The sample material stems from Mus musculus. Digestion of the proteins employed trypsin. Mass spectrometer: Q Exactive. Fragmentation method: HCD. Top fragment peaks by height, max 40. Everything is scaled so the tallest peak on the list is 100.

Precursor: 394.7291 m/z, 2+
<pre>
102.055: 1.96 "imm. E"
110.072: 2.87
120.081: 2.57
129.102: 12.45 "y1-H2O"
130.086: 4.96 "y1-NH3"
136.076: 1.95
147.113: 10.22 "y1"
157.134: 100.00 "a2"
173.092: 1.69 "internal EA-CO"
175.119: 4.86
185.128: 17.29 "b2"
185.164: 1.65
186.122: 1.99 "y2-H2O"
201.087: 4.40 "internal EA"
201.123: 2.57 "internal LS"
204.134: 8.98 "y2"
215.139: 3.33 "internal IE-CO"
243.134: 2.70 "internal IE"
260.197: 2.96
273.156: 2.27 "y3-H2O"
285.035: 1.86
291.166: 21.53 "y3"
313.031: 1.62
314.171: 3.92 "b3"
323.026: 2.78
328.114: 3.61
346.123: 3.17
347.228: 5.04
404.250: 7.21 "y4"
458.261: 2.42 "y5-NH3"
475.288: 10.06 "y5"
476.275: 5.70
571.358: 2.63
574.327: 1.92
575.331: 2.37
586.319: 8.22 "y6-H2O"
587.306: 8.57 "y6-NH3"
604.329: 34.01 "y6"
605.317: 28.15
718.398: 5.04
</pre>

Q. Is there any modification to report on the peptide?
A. No, there is none to report.

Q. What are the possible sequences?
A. AIEALSGK
Match confidence: high

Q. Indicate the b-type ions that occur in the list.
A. b2 and b3.